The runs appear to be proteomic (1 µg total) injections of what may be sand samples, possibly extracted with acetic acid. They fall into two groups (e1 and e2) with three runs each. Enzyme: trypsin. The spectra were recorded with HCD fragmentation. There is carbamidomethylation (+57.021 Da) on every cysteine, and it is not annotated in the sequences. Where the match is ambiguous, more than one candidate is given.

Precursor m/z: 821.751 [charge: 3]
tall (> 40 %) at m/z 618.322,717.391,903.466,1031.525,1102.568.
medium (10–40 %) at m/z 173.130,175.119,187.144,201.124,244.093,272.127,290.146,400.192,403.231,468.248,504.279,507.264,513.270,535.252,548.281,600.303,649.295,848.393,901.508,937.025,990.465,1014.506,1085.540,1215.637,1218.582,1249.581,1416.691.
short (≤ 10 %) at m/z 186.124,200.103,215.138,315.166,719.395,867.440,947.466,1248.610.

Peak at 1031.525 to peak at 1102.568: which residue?
Difference 71.043, in line with alanine (A) (residue mass 71.037).

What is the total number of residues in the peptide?
22 residues long.

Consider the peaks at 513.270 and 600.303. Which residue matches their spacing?
Peak-to-peak difference 87.033; matches serine (S), residue mass 87.032.

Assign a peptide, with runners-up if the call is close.
GVDQLSLGNYSNLAQWVNTLDR [99%]

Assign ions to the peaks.
int LS-CO	173.130
y1	175.119
int TL-CO	187.144
int AQ	200.103
int LS	201.124
int TL	215.138
int DQ	244.093
b3	272.127
y2	290.146
int SNL	315.166
y3	403.231
y4	504.279
y8-H2O++	507.264
b5	513.270
b6	600.303
y5	618.322
y6	717.391
y7	903.466
y8-NH3	1014.506
y8	1031.525
y9-NH3	1085.540
y9	1102.568
y10	1215.637
b12	1248.610

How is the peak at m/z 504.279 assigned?
At m/z 504.279: y4, corresponding to the last 4 residues (TLDR), charge 1+.

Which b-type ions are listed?
b3, b5, b6 and b12.

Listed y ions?
y1, y2, y3, y4, y5, y6, y7, y8, y9 and y10.